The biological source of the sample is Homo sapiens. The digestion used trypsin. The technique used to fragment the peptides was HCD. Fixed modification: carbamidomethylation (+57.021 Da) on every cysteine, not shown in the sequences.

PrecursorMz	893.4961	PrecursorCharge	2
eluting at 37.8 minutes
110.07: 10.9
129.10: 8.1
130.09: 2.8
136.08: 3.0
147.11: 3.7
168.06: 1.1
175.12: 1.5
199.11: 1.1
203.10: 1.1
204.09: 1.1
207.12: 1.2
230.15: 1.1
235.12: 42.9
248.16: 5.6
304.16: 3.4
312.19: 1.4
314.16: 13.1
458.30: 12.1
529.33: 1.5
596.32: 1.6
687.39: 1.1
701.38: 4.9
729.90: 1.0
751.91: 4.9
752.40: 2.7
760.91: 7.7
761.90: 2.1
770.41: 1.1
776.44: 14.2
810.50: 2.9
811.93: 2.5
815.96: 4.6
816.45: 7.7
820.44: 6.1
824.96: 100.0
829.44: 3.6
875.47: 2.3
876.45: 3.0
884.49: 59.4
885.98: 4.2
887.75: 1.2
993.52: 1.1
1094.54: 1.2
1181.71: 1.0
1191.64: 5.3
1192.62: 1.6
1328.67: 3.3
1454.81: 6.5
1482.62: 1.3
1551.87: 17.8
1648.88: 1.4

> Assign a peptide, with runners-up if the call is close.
{"HPPCLSQRPLAAPLTK": "99%"}

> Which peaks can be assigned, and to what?
m/z 147.11: y1
m/z 248.16: y2
m/z 458.30: y4
m/z 529.33: y5
m/z 1181.71: y11
m/z 1454.81: y13
m/z 1551.87: y14
m/z 776.44: y14++
m/z 824.96: y15++
m/z 235.12: b2
m/z 820.44: b15++
m/z 129.10: y1-H2O
m/z 130.09: y1-NH3
m/z 230.15: y2-H2O
m/z 815.96: y15-H2O++
m/z 816.45: y15-NH3++
m/z 314.16: b3-H2O
m/z 760.91: b14-H2O++
m/z 811.93: b15-NH3++
m/z 207.12: a2
m/z 884.49: precursor-H2O++
m/z 312.19: int PLT
m/z 110.07: immonium H

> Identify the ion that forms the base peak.
m/z 824.96: y15++, the last 15 residues (PPCLSQRPLAAPLTK), charge 2+.

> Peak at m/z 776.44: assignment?
m/z 776.44, ion y14++, the last 14 residues (PCLSQRPLAAPLTK), charge 2+.

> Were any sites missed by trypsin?
No.